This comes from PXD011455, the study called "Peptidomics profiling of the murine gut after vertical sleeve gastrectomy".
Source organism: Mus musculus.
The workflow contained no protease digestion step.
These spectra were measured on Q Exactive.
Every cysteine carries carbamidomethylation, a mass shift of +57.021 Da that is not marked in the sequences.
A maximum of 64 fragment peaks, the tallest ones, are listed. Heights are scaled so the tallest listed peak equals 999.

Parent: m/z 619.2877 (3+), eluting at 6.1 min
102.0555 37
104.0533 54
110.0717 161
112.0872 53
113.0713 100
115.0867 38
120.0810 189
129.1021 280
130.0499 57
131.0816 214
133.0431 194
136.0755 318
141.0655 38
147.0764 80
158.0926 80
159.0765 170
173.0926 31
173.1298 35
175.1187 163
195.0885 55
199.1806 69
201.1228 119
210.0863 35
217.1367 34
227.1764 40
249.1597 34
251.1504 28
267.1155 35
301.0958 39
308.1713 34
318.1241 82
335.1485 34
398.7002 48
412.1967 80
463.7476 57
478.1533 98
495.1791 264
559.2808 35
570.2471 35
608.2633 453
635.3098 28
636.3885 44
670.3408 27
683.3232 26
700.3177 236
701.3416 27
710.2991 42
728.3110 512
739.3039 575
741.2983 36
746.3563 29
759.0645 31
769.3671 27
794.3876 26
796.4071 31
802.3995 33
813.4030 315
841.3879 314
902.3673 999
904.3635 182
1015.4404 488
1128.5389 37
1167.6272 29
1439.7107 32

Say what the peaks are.
175.12 y1 +R; 335.15 y2 +C; 495.18 y3 +C; 608.26 y4 +L; 739.30 y5 +M; 902.37 y6 +Y; 1015.44 y7 +L; 1128.54 y8 +L; 769.37 y12 2+; 159.08 b2 +GT; 728.31 b7; 841.39 b8 +L; 559.28 b10 2+ +LY; 158.09 y1-NH3; 318.12 y2-NH3; 478.15 y3-NH3; 141.07 b2-H2O; 301.10 b3-H2O; 710.30 b7-H2O; 412.20 b8-H2O 2+; 131.08 a2; 700.32 a7; 813.40 a8; 195.09 int(GH); 199.18 int(LL-CO); 227.18 int(LL); 251.15 int(HL); 308.17 int(GHL); 104.05 immonium M; 110.07 immonium H; 112.09 immonium R-NH3; 133.04 immonium C(cam); 136.08 immonium Y

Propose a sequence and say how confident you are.
GTCSKGHLLYMLCCR, probability 99%